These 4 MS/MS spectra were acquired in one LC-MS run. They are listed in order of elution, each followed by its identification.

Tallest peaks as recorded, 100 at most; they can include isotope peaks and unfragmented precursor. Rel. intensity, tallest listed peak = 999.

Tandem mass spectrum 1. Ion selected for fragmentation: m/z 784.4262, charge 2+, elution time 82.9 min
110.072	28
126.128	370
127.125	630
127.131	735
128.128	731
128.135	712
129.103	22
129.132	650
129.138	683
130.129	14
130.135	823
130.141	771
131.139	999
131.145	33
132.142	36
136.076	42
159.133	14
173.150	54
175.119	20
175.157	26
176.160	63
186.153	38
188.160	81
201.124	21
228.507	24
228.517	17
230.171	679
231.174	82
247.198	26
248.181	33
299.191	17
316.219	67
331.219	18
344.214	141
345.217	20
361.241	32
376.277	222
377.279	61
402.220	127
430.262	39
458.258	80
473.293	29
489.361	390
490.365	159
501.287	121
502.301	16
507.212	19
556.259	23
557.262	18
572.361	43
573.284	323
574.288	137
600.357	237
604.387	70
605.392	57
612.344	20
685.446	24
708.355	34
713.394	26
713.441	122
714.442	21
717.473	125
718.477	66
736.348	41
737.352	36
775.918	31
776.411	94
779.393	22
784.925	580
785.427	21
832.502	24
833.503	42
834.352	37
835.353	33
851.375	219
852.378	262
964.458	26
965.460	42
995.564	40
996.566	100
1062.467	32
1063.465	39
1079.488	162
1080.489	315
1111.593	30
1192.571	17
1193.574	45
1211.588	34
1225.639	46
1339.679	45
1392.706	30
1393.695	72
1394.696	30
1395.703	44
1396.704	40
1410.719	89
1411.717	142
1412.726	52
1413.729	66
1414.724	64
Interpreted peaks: 126.128 = tag reporter, 127.125 = tag reporter, 127.131 = tag reporter, 128.128 = tag reporter, 128.135 = tag reporter, 129.132 = tag reporter, 129.138 = tag reporter, 130.129 = tag reporter, 130.135 = tag reporter, 130.141 = tag reporter, 131.139 = tag reporter, 131.145 = tag reporter, 132.142 = tag reporter isotope, 136.076 = immonium Y, 230.171 = tag ion, 231.174 = tag ion isotope, 316.219 = a1, 344.214 = b1, 345.217 = b1 isotope, 376.277 = y1, 377.279 = y1 isotope, 430.262 = a2, 458.258 = b2, 489.361 = y2, 490.365 = y2 isotope, 507.212 = DYDL internal, 556.259 = b3-NH3, 557.262 = b3-NH3 isotope, 573.284 = b3, 574.288 = b3 isotope, 604.387 = y3, 605.392 = y3 isotope, 708.355 = a4, 717.473 = y4, 718.477 = y4 isotope, 736.348 = b4, 737.352 = b4 isotope, 775.918 = parent-NH3 2+, 832.502 = y5, 834.352 = b5-NH3, 835.353 = b5-NH3 isotope, 851.375 = b5, 964.458 = b6, 995.564 = y6, 1062.467 = b7-NH3, 1063.465 = b7-NH3 isotope, 1079.488 = b7, 1192.571 = b8
Suggested sequence: [TMT6plex]-NNDYDLDLK[TMT6plex]
Match probability: 99%

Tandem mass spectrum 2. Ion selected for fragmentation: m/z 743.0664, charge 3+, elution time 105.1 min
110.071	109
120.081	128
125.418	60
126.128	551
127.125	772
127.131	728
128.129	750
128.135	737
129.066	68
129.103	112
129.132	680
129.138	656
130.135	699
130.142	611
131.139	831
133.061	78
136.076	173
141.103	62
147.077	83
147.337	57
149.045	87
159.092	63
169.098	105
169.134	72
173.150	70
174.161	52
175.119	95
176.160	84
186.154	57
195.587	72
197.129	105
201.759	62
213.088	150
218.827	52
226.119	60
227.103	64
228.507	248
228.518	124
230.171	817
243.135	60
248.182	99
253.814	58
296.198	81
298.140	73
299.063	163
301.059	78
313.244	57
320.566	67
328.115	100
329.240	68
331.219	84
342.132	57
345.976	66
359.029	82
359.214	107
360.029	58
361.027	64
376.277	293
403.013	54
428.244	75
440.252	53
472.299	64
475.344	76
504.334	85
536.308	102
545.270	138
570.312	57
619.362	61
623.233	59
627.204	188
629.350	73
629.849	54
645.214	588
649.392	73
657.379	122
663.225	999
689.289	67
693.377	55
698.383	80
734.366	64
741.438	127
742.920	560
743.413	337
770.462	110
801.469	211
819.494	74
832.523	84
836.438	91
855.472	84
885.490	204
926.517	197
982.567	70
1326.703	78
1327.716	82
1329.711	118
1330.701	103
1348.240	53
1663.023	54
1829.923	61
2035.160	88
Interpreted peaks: 126.128 = tag reporter, 127.125 = tag reporter, 127.131 = tag reporter, 128.129 = tag reporter, 128.135 = tag reporter, 129.132 = tag reporter, 129.138 = tag reporter, 130.135 = tag reporter, 130.142 = tag reporter, 131.139 = tag reporter, 230.171 = tag ion, 331.219 = a1, 359.214 = b1, 376.277 = y1, 472.299 = b2, 475.344 = y2, 657.379 = b4, 770.462 = b5, 801.469 = y5, 885.490 = b6
Suggested sequence: [TMT6plex]-ELQGIDPDETVPDNVK[TMT6plex]
Match probability: 90%

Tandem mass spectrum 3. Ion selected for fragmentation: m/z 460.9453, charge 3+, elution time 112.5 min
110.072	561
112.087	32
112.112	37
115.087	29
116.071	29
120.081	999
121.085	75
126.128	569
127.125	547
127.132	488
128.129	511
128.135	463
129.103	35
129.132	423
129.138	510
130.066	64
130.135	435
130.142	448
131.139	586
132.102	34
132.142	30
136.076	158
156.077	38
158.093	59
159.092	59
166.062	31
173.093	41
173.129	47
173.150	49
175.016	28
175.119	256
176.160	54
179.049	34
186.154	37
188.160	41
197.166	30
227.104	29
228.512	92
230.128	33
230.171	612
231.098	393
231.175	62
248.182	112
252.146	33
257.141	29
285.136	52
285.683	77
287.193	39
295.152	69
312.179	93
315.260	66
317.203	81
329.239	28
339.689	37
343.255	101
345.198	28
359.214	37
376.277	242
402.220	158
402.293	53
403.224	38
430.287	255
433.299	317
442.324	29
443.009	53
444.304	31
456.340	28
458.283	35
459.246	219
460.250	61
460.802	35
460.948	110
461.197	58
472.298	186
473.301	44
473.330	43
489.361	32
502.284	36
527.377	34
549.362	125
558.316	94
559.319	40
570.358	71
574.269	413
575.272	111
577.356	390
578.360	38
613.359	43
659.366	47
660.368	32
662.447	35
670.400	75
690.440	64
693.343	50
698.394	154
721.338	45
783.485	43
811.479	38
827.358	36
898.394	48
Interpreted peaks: 110.072 = immonium H, 126.128 = tag reporter, 127.125 = tag reporter, 127.132 = tag reporter, 128.129 = tag reporter, 128.135 = tag reporter, 129.132 = tag reporter, 129.138 = tag reporter, 130.135 = tag reporter, 130.142 = tag reporter, 131.139 = tag reporter, 132.142 = tag reporter isotope, 230.171 = tag ion, 231.175 = tag ion isotope, 285.683 = y3 2+, 315.260 = a1, 343.255 = b1, 376.277 = y1, 433.299 = y2, 444.304 = a2, 460.948 = parent 3+, 472.298 = b2, 473.301 = b2 isotope, 570.358 = y3, 670.400 = a4, 698.394 = b4, 783.485 = a5, 811.479 = b5
Suggested sequence: [TMT6plex]-LEPELHGK[TMT6plex]
Match probability: 98%

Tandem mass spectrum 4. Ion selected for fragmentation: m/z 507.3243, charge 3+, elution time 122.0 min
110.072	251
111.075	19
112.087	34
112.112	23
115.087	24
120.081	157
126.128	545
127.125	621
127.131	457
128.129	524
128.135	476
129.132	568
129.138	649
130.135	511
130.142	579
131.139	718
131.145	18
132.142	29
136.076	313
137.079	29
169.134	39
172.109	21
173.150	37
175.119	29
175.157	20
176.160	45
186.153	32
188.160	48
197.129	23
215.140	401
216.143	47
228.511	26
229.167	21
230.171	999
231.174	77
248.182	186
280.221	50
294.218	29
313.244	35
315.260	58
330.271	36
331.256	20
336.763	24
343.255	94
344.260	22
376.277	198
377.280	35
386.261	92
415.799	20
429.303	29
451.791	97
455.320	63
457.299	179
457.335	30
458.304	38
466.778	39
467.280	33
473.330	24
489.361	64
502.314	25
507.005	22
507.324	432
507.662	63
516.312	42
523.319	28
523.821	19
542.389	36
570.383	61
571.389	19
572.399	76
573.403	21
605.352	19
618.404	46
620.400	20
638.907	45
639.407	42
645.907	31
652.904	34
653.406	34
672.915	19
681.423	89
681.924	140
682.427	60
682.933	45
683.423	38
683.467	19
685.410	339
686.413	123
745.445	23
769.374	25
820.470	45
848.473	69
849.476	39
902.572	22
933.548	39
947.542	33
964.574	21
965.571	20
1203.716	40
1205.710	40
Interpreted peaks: 126.128 = tag reporter, 127.125 = tag reporter, 127.131 = tag reporter, 128.129 = tag reporter, 128.135 = tag reporter, 129.132 = tag reporter, 129.138 = tag reporter, 130.135 = tag reporter, 130.142 = tag reporter, 131.139 = tag reporter, 131.145 = tag reporter, 132.142 = tag reporter isotope, 230.171 = tag ion, 231.174 = tag ion isotope, 294.218 = b1 2+, 376.277 = y1, 377.280 = y1 isotope, 451.791 = b4 2+, 489.361 = y2, 516.312 = b5 2+, 618.404 = y3, 820.470 = y5, 902.572 = b4, 933.548 = y6
Suggested sequence: [TMT6plex]-K[TMT6plex]LSDELK[TMT6plex]
Match probability: 90%

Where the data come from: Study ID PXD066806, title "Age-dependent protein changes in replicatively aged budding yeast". Source species: Saccharomyces cerevisiae. The study asks which nuclear proteins change in abundance in the earliest stages of replicative aging in budding yeast. Nuclei from young daughter cells (about 0-2 generations) and moderately aged mother cells (about 6-7 generations) from mini-chemostat aging devices were compared by TMT proteomics, with 5 biological replicates per group multiplexed together. Nuclei isolated with a kit, bead-beaten in urea buffer, reduced, alkylated, methanol/chloroform precipitated, trypsin digested, C18 desalted, TMT labelled and pooled; nano C18 LC, 2 h gradient, Q Exactive HF-X, HCD MS2. Sample conditions: strain: BY4743 (diploid); material: isolated nuclei. The proteins had been digested by trypsin.